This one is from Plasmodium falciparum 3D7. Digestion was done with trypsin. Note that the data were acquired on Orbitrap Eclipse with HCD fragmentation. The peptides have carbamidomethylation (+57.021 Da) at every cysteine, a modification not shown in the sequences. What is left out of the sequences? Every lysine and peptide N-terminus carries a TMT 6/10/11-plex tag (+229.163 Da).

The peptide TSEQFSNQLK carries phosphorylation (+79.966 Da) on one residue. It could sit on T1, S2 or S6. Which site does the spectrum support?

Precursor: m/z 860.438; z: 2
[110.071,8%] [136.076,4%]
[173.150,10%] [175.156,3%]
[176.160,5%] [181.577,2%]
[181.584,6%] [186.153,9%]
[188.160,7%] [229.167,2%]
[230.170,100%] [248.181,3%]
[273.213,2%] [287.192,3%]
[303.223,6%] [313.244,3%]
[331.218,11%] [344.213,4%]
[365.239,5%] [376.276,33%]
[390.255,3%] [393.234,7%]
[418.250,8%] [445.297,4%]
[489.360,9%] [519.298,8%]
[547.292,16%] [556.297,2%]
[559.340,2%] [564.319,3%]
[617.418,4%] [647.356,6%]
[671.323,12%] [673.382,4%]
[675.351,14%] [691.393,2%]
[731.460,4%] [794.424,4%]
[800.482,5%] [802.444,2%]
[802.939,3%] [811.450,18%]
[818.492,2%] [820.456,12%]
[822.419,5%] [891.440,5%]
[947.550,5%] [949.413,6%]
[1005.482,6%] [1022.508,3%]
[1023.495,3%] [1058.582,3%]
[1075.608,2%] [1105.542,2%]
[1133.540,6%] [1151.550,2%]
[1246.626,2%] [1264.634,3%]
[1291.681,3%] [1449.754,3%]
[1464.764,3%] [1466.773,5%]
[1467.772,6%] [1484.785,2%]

A fit to b2 at 418.250, b3 at 547.292 and b4 at 675.351 is obtained with S6 and not with S2. Looking at b1 at 331.218, b3 at 547.292 and b4 at 675.351, the match is with S6, not with T1. The site of modification is S6; the peptide is TSEQFS[Phospho]NQLK.

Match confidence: secure
Fragment annotation: tag ion = 230.170, a1 = 303.223, b1 = 331.218, y1 = 376.276, a2 = 390.255, b2 = 418.250, y2 = 489.360, a3 = 519.298, b3 = 547.292, y3 = 617.418, a4 = 647.356, b4 = 675.351, y4 = 731.460, a5 = 794.424, y5-98 = 800.482, prec-98^2 = 811.450, b5 = 822.419, b6-98 = 891.440, y6-98 = 947.550, b7-98 = 1005.482, y7-98 = 1075.608, b8-98 = 1133.540, b9-98 = 1246.626, y9-98 = 1291.681